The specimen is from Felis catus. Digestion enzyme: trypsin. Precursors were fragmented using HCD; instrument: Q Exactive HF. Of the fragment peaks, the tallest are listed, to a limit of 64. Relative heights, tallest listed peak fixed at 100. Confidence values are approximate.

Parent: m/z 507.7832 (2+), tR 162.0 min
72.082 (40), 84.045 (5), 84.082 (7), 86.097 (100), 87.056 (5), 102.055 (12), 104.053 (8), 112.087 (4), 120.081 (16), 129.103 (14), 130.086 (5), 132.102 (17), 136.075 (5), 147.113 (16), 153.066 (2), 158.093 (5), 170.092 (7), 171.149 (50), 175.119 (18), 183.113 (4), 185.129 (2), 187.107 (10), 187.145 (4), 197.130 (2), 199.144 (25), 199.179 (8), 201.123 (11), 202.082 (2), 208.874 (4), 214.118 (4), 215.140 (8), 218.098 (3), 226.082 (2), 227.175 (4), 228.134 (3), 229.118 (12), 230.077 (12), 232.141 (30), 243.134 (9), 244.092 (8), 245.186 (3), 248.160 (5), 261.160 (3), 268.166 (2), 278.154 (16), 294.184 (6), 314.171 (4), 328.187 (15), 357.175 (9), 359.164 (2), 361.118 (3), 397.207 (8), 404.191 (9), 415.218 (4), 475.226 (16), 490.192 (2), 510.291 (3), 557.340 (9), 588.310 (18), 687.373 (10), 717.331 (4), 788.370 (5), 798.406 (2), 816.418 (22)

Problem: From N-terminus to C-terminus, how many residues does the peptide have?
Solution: Its length is 10 residues.

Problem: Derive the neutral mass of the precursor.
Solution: The value is 1013.552 Da, the product of (m/z − 1.00728) and 2.

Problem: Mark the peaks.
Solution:
y_1 175.119
y_2 232.141
y_4 404.191
y_5 475.226
y_6 588.310
y_7 687.373
y_8 816.418
b_2 199.144
b_3 328.187
y_1-NH3 158.093
y_8-H2O 798.406
a_2 171.149
LA internal 185.129
VE-CO internal 201.123
VE internal 229.118
GDG internal 230.077
AGD internal 244.092
LAGD internal 357.175
Imm-V 72.082
Imm-E-H2O 84.045
Imm-L/I 86.097
Imm-E 102.055
Imm-R-NH3 112.087

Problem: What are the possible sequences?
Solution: VVEVLAGDGR
Probability correct: 99%

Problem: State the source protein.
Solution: Fatty acid synthase (FASN, A0ABI7YDG3), residues 1397 to 1406.

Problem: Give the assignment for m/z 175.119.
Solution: The signal at m/z 175.119 is annotated y_1: the last residue (R), charge 1+.